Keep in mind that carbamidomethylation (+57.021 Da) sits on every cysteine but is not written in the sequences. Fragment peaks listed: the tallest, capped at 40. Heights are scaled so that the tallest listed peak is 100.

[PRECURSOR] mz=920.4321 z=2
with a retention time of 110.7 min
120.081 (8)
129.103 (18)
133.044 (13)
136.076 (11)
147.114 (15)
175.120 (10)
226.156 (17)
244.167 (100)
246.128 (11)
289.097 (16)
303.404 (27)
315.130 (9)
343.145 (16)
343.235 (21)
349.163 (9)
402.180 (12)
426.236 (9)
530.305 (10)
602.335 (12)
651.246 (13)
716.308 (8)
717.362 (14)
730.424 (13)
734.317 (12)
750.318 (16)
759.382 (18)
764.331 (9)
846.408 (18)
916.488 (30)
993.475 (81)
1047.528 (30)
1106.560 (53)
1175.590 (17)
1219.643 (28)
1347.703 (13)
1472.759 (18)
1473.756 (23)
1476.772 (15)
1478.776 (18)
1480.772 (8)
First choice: GSSTCQLIFEDCVVPK, good, 90%
Mods: only the fixed ones
Matched intensity: 59%
Backbone bonds with an ion: 10 of 15
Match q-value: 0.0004
Source protein: Short-chain specific acyl-CoA dehydrogenase, mitochondrial (Arc42, Q9VDT1)
Taxon: Drosophila melanogaster
Neutral mass: 1838.850 Da
Marked peaks:
y1: 147.114
y2: 244.167
y3: 343.235
y5: 602.335
y6: 717.362
y7: 846.408
y8: 993.475
y9: 1106.560
y10: 1219.643
y11: 1347.703
b7: 734.317
y1-H2O: 129.103
y2-H2O: 226.156
b4-H2O: 315.130
b7-H2O: 716.308
int(CQ): 289.097
int(CQL): 402.180
imm(F): 120.081
imm(C(cam)): 133.044

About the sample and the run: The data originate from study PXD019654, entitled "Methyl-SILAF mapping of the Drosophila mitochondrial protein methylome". The sample was taken from Drosophila melanogaster. The proteins were cleaved with trypsin. For these spectra the fragmentation method was HCD.